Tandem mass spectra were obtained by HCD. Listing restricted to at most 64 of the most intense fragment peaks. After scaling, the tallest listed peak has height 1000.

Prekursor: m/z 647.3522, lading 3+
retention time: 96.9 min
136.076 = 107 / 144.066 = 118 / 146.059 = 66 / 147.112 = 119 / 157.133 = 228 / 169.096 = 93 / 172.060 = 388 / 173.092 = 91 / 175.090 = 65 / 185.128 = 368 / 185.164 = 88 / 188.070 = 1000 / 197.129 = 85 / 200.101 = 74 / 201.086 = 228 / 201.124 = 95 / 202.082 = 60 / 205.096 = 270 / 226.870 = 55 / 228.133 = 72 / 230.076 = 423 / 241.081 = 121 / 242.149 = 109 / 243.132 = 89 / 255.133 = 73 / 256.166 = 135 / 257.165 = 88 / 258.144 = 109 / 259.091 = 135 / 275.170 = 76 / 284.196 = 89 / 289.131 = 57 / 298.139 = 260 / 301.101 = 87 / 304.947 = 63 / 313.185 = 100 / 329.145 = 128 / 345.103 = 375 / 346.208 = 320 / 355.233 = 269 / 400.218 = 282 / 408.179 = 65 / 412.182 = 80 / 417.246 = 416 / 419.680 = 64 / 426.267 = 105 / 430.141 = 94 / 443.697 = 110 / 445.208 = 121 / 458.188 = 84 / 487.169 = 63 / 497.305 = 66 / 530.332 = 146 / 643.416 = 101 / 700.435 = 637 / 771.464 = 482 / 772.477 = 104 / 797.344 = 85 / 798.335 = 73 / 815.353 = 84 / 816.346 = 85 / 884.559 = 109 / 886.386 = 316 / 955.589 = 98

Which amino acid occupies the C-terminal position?
K, that is, lysine.

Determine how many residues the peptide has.
Length: 20 residues.

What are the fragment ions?
- y1, 147.11
- int(AL-CO), 157.13
- int(TA), 173.09
- int(AL), 185.13
- int(AQ), 200.10
- a2, 202.08
- b2, 230.08
- int(IQ), 242.15
- int(ALA), 256.17
- y2-NH3, 258.14
- y2, 275.17
- int(VAL), 284.20
- int(AAVA), 313.19
- b3, 345.10
- y3, 346.21
- int(AVAL), 355.23
- y4-NH3, 400.22
- y4, 417.25
- b4, 458.19
- y5, 530.33
- y6, 643.42
- y7, 700.44
- y8, 771.46
- b8-H2O, 797.34
- b8-NH3, 798.34
- b8, 815.35
- y9, 884.56
- b9, 886.39
- y10, 955.59

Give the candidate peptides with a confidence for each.
NDDIQGTAAVALAGLLAAQK
Confidence: very strong

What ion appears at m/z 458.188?
m/z 458.188 is due to b4, that is, the first 4 residues (NDDI), charge 1+.

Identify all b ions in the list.
b2, b3, b4, b8 and b9.

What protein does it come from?
NAD-dependent malic enzyme, mitochondrial (ME2, P23368), residues 277 to 296.